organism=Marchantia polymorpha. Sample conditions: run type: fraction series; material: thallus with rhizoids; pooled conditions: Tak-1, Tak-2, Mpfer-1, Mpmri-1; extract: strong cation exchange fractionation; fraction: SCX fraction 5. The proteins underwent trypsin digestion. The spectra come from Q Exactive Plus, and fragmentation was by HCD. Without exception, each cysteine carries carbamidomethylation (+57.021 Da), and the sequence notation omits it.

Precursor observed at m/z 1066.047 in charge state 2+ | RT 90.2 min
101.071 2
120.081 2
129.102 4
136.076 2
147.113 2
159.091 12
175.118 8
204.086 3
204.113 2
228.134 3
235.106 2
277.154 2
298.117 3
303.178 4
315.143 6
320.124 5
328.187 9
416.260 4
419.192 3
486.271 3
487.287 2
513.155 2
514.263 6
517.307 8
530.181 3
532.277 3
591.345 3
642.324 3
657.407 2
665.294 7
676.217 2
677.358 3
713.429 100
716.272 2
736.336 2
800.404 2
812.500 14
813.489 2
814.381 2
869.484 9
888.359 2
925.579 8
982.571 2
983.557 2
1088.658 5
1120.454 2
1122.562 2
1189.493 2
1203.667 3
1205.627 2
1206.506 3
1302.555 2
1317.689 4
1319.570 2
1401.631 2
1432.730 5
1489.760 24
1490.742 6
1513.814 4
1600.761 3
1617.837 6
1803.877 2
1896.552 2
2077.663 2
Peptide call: VDIWQGDNDYLVPVTLQR [very high, 99%]
Modified residues: none | Molecular formula: C96H147N25O30 | Matched intensity: 71% | Bonds covered: 14 of 17 | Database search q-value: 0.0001 | Observed mass: 2130.079 Da | Order taken from the database: V1-I3, P13-V14
Peak identities: Imm-Q 101.07; Imm-Y 136.08; Imm-W 159.09; y1 175.12; internal YL 277.15; y2 303.18; internal WQ 315.14; b3 328.19; y3 416.26; a4 486.27; b4 514.26; y4 517.31; b5 642.32; y6 713.43; y14-H2O^2 800.40; y7 812.50; b7 814.38; y8 925.58; y9 1088.66; b10-NH3 1189.49; y10 1203.67; b10 1206.51; b11-NH3 1302.56; b11 1319.57; b12-NH3 1401.63; y12 1432.73; y13 1489.76; y14 1617.84; y15 1803.88